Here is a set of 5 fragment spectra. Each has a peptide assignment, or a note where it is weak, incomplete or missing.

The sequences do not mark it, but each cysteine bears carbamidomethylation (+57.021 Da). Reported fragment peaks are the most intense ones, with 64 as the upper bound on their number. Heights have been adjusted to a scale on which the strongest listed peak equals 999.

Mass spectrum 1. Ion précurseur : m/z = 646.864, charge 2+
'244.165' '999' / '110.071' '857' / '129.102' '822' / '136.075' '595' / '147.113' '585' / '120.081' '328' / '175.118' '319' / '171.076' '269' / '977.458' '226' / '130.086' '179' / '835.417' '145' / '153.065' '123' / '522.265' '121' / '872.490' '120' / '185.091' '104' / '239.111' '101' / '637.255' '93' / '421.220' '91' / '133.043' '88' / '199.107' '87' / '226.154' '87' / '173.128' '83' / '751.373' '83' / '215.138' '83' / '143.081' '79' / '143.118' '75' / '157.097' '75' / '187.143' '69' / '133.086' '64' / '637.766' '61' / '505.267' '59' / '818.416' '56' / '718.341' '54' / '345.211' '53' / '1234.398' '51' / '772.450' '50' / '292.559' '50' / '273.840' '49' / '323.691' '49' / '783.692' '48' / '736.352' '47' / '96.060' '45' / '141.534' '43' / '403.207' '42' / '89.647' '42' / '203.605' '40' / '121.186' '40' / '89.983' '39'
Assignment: (+42.01)-AGIHTVDVLTPK (confidence 0.85); else none of these (confidence 0.15)
Peak annotations: 110.071 immonium H, 129.102 y1-H2O, 130.086 y1-NH3, 143.081 a2, 147.113 y1, 153.065 b2-H2O, 171.076 b2, 187.143 internal LT-CO, 199.107 internal TP, 215.138 internal LT, 226.154 y2-H2O, 239.111 internal HT, 244.165 y2, 345.211 y3, 403.207 b4-H2O, 421.220 b4, 522.265 b5, 718.341 b7-H2O, 736.352 b7, 835.417 b8

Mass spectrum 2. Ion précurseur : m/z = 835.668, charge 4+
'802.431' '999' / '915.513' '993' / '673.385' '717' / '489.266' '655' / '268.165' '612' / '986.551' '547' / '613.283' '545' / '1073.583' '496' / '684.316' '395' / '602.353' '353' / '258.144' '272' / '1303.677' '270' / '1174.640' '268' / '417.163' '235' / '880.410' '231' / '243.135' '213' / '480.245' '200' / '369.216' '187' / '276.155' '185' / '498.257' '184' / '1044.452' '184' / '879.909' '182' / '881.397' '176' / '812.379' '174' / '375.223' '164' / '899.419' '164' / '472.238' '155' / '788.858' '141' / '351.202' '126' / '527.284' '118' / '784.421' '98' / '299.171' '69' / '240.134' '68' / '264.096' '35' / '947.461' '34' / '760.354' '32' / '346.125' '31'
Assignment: (+26.02)-AVATEDAQSYAEKEGLSFIETSALEALNVEK (confidence 0.90)
Peak annotations: 243.135 internal IE, 258.144 y2-H2O, 268.165 b3, 276.155 y2, 299.171 internal ALN, 346.125 internal TED, 351.202 b4-H2O, 369.216 b4, 375.223 y3, 417.163 internal ATED, 472.238 y4-NH3, 480.245 b5-H2O, 489.266 y4, 498.257 b5, 602.353 y5, 613.283 b6, 673.385 y6, 684.316 b7, 760.354 b14^2, 784.421 y7-H2O, 788.858 b15^2, 802.431 y7, 812.379 b8, 879.909 b17-H2O^2, 880.410 b17-NH3^2, 881.397 b9-H2O, 899.419 b9, 915.513 y8, 986.551 y9, 1044.452 b10-H2O, 1073.583 y10, 1174.640 y11, 1303.677 y12

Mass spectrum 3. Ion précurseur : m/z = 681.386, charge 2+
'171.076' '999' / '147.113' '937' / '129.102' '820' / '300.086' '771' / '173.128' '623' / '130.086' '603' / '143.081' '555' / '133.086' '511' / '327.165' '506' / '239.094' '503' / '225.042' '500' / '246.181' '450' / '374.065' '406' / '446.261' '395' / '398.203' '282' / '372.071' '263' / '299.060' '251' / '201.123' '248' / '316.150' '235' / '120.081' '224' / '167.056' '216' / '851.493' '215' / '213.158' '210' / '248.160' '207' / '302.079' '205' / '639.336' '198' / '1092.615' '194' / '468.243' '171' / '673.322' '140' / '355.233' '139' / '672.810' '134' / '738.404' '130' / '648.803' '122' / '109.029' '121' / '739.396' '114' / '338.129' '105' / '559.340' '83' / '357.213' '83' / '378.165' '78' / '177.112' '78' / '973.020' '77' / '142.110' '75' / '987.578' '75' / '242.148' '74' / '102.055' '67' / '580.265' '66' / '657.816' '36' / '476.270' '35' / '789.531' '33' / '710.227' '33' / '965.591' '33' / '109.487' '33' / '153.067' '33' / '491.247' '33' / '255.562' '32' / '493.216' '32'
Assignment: (+42.01)-GAVGALLVYDITK (confidence 0.85); else none of these (confidence 0.15)
Peak annotations: 129.102 y1-H2O, 130.086 y1-NH3, 143.081 a2, 147.113 y1, 153.067 b2-H2O, 171.076 b2, 242.148 a3, 248.160 y2, 327.165 b4, 355.233 internal GALL, 378.165 internal VYD, 398.203 b5, 476.270 y4, 491.247 internal LVYD, 639.336 y5, 738.404 y6, 851.493 y7, 1092.615 y10

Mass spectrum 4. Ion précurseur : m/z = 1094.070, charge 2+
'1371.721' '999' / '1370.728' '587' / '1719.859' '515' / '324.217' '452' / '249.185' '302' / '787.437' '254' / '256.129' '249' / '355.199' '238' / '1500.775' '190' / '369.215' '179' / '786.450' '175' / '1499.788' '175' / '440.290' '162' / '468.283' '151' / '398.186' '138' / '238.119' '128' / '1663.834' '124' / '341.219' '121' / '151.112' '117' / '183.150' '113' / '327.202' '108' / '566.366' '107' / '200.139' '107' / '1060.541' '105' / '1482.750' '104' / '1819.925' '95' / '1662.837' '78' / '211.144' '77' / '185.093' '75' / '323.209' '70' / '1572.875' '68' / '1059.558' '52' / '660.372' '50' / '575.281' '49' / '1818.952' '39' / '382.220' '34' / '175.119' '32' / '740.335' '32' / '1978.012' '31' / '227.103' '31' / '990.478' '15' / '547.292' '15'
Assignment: IPSAVGYQPTLASDLGALQ(+0.98)ER (confidence 0.50); else IPSAVGYQ(+0.98)PTLASDLGALQER (confidence 0.25); else none of these (confidence 0.25)
Peak annotations, taking the likeliest candidate: 175.119 y1, 183.150 a2, 185.093 internal PS, 211.144 b2, 238.119 internal PSA-H2O, 256.129 internal PSA, 341.219 a4, 355.199 internal PSAV, 369.215 b4, 440.290 a5, 468.283 b5, 787.437 y7, 1060.541 y10, 1371.721 y13, 1482.750 y14-NH3, 1499.788 y14, 1662.837 y15, 1663.834 y15 isotope, 1719.859 y16, 1818.952 y17

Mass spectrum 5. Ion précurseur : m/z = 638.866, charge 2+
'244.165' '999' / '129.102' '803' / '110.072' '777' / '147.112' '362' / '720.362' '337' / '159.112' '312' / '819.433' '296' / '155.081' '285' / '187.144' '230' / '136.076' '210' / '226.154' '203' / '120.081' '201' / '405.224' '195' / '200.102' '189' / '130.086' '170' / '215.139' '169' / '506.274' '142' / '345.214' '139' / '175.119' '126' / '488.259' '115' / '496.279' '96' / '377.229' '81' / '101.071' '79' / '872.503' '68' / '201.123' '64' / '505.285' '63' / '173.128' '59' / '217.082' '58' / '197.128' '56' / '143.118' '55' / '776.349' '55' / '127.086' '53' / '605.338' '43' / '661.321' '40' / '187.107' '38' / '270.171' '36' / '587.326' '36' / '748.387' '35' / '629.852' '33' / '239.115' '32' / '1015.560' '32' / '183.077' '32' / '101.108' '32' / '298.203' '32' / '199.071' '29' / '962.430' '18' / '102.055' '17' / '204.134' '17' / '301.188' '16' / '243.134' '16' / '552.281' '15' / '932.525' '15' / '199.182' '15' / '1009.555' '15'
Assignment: (+26.02)-AGIHTVDVLTPK (confidence 0.90)
Peak annotations: 101.108 immonium K, 110.072 immonium H, 127.086 a2, 129.102 y1-H2O, 130.086 y1-NH3, 147.112 y1, 155.081 b2, 173.128 internal TV-CO, 187.144 internal LT-CO, 197.128 internal LT-H2O, 201.123 internal TV, 215.139 internal LT, 226.154 y2-H2O, 239.115 internal HT, 244.165 y2, 345.214 y3, 377.229 y7-H2O^2, 405.224 b4, 488.259 b5-H2O, 496.279 y9-H2O^2, 505.285 y9^2, 506.274 b5, 587.326 b6-H2O, 605.338 b6, 629.852 parent-H2O^2, 720.362 b7, 819.433 b8, 872.503 y8, 932.525 b9, 1009.555 y9, 1015.560 b10-H2O

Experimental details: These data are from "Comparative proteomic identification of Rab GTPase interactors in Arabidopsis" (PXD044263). Origin (species): Arabidopsis thaliana. Proteolysis was carried out with trypsin. The experiment used Q Exactive as its mass spectrometer.